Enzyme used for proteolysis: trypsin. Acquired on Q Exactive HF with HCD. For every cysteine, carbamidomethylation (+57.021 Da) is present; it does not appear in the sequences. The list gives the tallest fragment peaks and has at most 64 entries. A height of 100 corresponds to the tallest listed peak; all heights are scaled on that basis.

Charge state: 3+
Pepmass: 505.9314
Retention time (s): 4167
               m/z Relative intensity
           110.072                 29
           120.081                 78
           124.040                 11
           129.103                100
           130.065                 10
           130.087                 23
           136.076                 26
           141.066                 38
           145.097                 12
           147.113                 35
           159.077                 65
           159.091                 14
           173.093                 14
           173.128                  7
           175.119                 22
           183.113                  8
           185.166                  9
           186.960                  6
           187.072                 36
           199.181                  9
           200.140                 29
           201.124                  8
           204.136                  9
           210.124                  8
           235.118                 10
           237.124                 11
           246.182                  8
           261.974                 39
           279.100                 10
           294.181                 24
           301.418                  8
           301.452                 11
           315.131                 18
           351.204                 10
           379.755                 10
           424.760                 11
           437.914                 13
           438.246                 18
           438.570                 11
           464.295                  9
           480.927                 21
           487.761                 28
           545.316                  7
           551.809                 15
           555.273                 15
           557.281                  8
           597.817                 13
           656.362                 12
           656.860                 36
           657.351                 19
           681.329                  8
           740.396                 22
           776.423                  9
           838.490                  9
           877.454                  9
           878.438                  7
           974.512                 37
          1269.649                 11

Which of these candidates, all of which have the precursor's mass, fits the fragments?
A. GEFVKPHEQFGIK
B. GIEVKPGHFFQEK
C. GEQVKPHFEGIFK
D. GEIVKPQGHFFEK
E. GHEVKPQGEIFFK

Select C (GEQVKPHFEGIFK).

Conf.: fairly high
Fragment assignments: 110.072 (imm H); 120.081 (imm F); 129.103 (y1-H2O); 130.087 (y1-NH3); 147.113 (y1); 159.077 (a2); 187.072 (b2); 204.136 (y3++); 235.118 (int. PH); 294.181 (y2); 315.131 (b3); 464.295 (y4); 487.761 (y8++); 551.809 (y9++); 555.273 (b10++); 656.362 (y11-H2O++); 656.860 (y11-NH3++); 740.396 (y6); 877.454 (y7); 974.512 (y8)